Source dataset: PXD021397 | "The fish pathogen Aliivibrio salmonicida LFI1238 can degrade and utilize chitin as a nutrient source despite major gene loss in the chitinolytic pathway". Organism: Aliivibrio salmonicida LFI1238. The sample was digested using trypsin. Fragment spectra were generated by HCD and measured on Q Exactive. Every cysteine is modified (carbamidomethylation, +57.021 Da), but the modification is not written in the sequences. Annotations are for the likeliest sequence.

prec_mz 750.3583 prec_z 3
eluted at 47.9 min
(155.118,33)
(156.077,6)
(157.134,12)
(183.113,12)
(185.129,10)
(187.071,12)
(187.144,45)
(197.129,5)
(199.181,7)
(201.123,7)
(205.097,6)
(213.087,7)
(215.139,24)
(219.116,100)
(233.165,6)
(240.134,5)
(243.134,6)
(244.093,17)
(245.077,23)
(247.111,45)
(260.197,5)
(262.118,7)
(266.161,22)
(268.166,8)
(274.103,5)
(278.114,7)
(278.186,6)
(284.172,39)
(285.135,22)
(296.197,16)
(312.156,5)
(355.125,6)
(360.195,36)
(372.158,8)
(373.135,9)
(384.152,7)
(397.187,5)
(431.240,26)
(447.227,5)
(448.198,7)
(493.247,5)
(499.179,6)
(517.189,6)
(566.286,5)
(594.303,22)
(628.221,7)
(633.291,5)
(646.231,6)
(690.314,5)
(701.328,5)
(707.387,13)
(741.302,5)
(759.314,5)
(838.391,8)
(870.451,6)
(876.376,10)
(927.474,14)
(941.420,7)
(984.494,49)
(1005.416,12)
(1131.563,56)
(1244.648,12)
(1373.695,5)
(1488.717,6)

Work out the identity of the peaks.
284.172 is y(2) +HK; 431.240 is y(3) +F; 594.303 is y(4) +Y; 707.387 is y(5) +L; 870.451 is y(6) +Y; 927.474 is y(7) +G; 984.494 is y(8) +G; 1131.563 is y(9) +F; 566.286 is y(9)++; 1244.648 is y(10) +I; 1373.695 is y(11) +E; 1488.717 is y(12) +D; 247.111 is b(2) +M[Oxidation]V; 360.195 is b(3) +L; 447.227 is b(4) +S; 633.291 is b(6) +GE; 690.314 is b(7) +G; 876.376 is b(9) +AD; 1005.416 is b(10) +E; 266.161 is y(2)-H2O; 183.113 is b(2)-CH4SO; 296.197 is b(3)-CH4SO; 941.420 is b(10)-CH4SO; 219.116 is a(2); 187.071 is internal-GE; 201.123 is internal-LS; 205.097 is internal-FG; 215.139 is internal-EI-CO; 243.134 is internal-EI; 244.093 is internal-GEG; 245.077 is internal-DE; 262.118 is internal-FGG; 274.103 is internal-SGE; 278.114 is internal-GGY; 285.135 is internal-FH; 373.135 is internal-EGAD; 448.198 is internal-YFH

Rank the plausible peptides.
* M[Oxidation]VLSGEGADEIFGGYLYFHK [0.99]

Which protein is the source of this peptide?
asparagine synthase (glutamine-hydrolyzing) (asnB, B6EHL2), residues 344 to 363.

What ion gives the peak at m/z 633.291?
m/z 633.291 = b(6); the first 6 residues (MVLSGE), charge 1+.

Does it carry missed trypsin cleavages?
Zero.

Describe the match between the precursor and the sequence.
Theoretical m/z 750.3576; mass error +0.9 ppm.